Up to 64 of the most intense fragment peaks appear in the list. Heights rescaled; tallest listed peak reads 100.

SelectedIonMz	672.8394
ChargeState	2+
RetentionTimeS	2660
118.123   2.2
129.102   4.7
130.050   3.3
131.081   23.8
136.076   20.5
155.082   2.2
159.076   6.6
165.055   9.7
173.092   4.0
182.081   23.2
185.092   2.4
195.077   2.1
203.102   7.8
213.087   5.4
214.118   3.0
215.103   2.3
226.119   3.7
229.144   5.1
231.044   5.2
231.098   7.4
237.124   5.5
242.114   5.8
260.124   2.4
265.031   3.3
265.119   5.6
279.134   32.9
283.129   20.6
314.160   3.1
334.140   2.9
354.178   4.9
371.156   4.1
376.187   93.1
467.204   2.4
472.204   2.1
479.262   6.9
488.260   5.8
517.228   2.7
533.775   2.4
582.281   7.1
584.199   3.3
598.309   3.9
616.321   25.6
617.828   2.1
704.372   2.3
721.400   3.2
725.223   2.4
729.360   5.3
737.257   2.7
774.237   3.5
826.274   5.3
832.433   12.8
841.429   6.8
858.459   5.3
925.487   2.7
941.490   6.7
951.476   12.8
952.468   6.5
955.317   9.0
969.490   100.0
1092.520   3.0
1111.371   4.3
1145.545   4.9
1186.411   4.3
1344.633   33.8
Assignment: HPPGVQPQQPPY, 0.99
Formula: C62H89N17O17
Error: +1.5 ppm
Explained intensity: 58%
Taxon: Homo sapiens
Measured neutral mass: 1343.664 Da
Order taken from the database: H1-V5, P7-Q8
Peak identities: 136.076 = immonium Y, 155.082 = int. PG, 182.081 = y1, 226.119 = int. QP, 279.134 = y2, 314.160 = b3-H2O, 354.178 = int. QPQ, 376.187 = y3, 479.262 = int. PPGVQ, 488.260 = b5, 533.775 = b10²⁺, 598.309 = b6-H2O, 616.321 = b6, 729.360 = y6, 841.429 = b8, 941.490 = a9, 951.476 = b9-H2O, 952.468 = b9-NH3, 969.490 = b9

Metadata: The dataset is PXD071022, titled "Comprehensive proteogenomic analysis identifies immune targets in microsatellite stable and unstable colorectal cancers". Sampled organism(s): Homo sapiens. Sample details: material: primary tumor tissue (sigmoid colon); clinical group: colon adenocarcinoma; extract: HLA class I peptides (W6/32 immunoprecipitation). No protease digestion was performed before the peptides were measured. Which instrument? Orbitrap Ascend.